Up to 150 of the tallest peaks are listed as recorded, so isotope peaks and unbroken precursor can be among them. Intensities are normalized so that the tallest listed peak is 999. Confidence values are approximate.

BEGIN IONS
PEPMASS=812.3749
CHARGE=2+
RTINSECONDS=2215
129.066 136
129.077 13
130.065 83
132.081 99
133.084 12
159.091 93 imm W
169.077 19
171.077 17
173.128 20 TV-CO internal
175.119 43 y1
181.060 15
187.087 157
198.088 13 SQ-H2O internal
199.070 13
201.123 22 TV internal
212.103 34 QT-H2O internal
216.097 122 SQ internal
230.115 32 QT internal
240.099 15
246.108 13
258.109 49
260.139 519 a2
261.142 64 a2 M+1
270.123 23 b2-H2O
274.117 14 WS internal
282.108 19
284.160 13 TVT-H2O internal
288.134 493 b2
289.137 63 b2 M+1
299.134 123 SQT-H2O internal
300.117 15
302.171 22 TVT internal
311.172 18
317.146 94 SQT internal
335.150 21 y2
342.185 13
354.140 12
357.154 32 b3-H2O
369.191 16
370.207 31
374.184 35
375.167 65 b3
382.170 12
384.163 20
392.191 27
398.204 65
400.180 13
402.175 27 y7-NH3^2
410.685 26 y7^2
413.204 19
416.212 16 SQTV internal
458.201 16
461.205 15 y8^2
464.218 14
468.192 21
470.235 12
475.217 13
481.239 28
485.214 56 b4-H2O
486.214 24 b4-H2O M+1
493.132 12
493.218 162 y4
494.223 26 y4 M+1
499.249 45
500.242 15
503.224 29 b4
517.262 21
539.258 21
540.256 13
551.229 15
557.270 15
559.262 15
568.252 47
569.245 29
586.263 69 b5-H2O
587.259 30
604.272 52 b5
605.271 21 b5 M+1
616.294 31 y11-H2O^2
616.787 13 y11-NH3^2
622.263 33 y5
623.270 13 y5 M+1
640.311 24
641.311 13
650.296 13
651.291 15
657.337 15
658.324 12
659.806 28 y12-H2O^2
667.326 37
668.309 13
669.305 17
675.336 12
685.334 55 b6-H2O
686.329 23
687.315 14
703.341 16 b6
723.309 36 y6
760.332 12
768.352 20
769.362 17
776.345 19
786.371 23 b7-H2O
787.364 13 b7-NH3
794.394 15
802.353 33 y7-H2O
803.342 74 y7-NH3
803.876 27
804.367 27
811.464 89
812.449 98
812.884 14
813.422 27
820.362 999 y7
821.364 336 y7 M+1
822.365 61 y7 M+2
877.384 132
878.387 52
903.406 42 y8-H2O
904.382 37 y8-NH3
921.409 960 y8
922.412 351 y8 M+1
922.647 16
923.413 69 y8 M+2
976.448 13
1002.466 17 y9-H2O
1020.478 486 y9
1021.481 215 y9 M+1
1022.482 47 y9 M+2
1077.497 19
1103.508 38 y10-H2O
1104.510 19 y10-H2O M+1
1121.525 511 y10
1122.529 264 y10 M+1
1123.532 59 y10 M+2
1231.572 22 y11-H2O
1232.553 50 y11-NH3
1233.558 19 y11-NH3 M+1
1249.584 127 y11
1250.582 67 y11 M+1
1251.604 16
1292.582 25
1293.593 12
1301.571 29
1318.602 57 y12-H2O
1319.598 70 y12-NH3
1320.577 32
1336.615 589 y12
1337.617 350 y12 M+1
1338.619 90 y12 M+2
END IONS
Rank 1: TWSQTVTPTEGTC[+57.0215]R
Assignment confidence: 99%
Elemental formula: C67H106N20O25S
Monoisotopic mass: 1622.7359 Da
Matched intensity: 80%
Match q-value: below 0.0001
Source protein: Fibronectin (fn1b, A0A8C4NUH6)
Position in protein: 284-297
Protein's organism: Dicentrarchus labrax
Measured neutral mass: 1622.735 Da

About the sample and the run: The sample originates from Dicentrarchus labrax. The sample: material: blood serum. Protease: trypsin. Instrument used: Orbitrap Exploris 480.